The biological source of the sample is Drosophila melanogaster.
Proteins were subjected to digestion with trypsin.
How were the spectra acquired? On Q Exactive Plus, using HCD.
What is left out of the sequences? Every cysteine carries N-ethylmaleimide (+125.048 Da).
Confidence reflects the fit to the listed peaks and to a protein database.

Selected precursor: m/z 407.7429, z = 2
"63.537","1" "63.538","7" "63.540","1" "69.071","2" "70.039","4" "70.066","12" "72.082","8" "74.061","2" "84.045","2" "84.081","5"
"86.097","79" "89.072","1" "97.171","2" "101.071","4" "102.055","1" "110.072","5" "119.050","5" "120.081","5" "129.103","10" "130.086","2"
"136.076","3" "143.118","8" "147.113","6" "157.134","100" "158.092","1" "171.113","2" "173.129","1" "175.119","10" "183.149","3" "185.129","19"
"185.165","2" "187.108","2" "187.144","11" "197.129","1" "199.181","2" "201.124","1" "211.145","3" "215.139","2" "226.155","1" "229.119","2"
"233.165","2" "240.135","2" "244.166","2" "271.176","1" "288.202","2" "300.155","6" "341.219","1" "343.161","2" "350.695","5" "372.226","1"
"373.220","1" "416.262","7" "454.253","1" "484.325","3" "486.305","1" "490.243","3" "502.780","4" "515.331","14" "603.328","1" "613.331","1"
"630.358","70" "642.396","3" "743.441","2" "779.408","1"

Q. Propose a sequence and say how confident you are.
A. AIDVQLR [99%]

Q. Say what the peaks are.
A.
mz,ion
72.082,imm(V)
84.045,imm(Q-NH3)
86.097,imm(L/I)
101.071,imm(Q)
157.134,a2
158.092,y1-NH3
175.119,y1
185.129,b2
201.124,internal-ID-CO
229.119,internal-ID
271.176,y2-NH3
288.202,y2
300.155,b3
341.219,internal-VQL
343.161,internal-DVQ
372.226,y6²⁺
416.262,y3
515.331,y4
613.331,y5-NH3
630.358,y5
743.441,y6

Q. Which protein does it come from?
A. Dynactin subunit 1 (DCTN1-p150, P13496), residues 596 to 602.

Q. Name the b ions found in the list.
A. b2 and b3.

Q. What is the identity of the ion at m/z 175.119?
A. Ion: y1. m/z: 175.119. Corresponds to the last residue (R), charge 1+.

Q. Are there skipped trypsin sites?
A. Zero.